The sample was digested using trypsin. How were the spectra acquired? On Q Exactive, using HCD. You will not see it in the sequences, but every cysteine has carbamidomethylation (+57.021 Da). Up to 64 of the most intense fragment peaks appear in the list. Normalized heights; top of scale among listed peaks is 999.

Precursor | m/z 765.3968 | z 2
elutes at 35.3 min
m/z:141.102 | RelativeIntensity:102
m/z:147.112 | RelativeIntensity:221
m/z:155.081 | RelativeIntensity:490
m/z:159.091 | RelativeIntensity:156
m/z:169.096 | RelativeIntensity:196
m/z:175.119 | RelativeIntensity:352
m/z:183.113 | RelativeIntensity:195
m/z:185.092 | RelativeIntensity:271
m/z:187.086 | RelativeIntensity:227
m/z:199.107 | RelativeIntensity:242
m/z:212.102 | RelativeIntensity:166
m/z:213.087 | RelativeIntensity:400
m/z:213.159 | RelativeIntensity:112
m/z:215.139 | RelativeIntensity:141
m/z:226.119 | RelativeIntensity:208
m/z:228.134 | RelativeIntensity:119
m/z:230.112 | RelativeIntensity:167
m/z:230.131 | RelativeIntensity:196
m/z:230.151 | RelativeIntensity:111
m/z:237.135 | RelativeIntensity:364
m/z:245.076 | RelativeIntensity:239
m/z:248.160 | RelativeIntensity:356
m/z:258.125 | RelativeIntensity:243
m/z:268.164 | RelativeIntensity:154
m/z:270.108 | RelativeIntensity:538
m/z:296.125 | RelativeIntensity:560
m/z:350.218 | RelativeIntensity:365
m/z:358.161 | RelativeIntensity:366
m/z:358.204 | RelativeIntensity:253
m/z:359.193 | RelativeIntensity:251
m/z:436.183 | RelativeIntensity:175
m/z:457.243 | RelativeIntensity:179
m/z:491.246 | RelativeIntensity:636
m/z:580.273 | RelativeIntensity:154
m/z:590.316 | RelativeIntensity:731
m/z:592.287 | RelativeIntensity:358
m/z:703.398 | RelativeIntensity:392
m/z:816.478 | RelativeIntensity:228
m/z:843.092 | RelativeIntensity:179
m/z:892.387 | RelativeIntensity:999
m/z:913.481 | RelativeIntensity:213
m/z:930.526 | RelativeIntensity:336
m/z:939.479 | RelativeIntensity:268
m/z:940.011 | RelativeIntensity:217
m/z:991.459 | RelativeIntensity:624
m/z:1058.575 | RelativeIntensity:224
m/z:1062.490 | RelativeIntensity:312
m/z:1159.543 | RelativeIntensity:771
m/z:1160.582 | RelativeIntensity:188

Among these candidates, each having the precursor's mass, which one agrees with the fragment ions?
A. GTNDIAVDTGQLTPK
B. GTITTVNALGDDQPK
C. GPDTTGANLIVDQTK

The answer is C. Number of matched b and y ions: 1 for A, 1 for B and 10 for C.

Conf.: near certain, 99%
Peaks accounted for: 147.11 = y1; 155.08 = b2; 212.10 = internal-TGA-H2O; 230.11 = internal-TGA; 230.15 = y2-H2O; 248.16 = y2; 270.11 = b3; 358.20 = y3-H2O; 359.19 = y3-NH3; 491.25 = y4; 590.32 = y5; 703.40 = y6; 816.48 = y7; 930.53 = y8; 1058.58 = y10